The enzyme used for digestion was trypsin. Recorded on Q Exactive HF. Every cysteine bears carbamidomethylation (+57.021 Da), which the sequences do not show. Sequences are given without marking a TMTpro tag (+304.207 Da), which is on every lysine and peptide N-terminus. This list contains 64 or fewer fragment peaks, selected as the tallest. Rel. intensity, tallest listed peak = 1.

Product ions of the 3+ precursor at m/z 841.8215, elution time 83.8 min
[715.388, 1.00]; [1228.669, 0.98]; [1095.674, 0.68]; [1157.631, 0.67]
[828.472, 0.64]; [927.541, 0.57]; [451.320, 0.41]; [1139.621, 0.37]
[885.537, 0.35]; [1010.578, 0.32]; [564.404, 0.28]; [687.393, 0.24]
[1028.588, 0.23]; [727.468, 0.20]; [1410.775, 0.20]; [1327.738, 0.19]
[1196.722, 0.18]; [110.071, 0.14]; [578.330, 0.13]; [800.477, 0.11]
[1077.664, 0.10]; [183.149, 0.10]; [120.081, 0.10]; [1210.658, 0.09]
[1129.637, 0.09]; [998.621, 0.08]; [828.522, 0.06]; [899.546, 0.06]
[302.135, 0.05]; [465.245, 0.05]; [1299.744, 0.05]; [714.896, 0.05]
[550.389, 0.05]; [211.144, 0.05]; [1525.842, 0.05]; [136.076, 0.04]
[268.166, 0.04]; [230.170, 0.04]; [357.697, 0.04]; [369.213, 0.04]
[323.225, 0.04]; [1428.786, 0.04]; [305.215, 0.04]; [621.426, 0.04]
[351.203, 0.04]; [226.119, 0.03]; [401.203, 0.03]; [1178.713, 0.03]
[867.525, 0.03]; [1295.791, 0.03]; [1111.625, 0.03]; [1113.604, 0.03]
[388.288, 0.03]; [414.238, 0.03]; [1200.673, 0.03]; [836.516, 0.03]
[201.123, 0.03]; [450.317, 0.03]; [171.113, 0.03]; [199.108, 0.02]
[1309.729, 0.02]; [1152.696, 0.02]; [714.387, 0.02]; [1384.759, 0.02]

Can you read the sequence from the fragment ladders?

For precursor m/z 841.8215 and charge 3+: neutral mass 2522.443 Da.

y series from the C-terminal end, starting value H2O + H+ (19.018):
y1 451.320: +432.302 = K(+304.21)
y2 564.404: +113.084 = L/I
y3 727.468: +163.064 = Y
y4 828.522: +101.054 = T
y5 885.537: +57.015 = G
y6 998.621: +113.084 = L/I
y7 1095.674: +97.053 = P
y8 1196.722: +101.048 = T
y9 1295.791: +99.069 = V
Whole peptide (MH+) minus the last y ion: 1227.66 = residues not identified by this step

Take a proton (1.007) as the start and read the b series from the N-terminus:
b1 465.245: +464.238 = C(+57.02) with the terminal +304.21
b2 578.330: +113.085 = L/I
b3 715.388: +137.058 = H
b4 828.472: +113.084 = L/I
b5 927.541: +99.069 = V
b6 1028.588: +101.047 = T
b7 1157.631: +129.043 = E
b8 1228.669: +71.038 = A
b9 1327.738: +99.069 = V
b10 1428.786: +101.048 = T
b11 1525.842: +97.056 = P

The peptide in the match is CLHIVTEAVTPLGTYLK, at 2522.443 Da by calculation. The ladders do not distinguish L from I.

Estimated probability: 99%
Peak identities: immonium H (110.071), immonium Y (136.076), internal AV (171.113), internal PL-CO (183.149), internal TP (199.108), internal VT (201.123), internal PL (211.144), internal PLG (268.166), internal TEA (302.135), whole tag (305.215), internal AVTP (369.213), internal VTEA (401.203), y1 (451.320), b1 (465.245), y2 (564.404), b2 (578.330), a3 (687.393), b10 2+ (714.896), b3 (715.388), y3 (727.468), a4 (800.477), b4 (828.472), y4 (828.522), y5-H2O (867.525), y5 (885.537), a5 (899.546), b5 (927.541), y6 (998.621), b6-H2O (1010.578), b6 (1028.588), y7-H2O (1077.664), y7 (1095.674), a7 (1129.637), b7-H2O (1139.621), b7 (1157.631), y8-H2O (1178.713), y8 (1196.722), a8 (1200.673), b8-H2O (1210.658), b8 (1228.669), y9 (1295.791), a9 (1299.744), b9-H2O (1309.729), b9 (1327.738), b10-H2O (1410.775), b10 (1428.786), b11 (1525.842)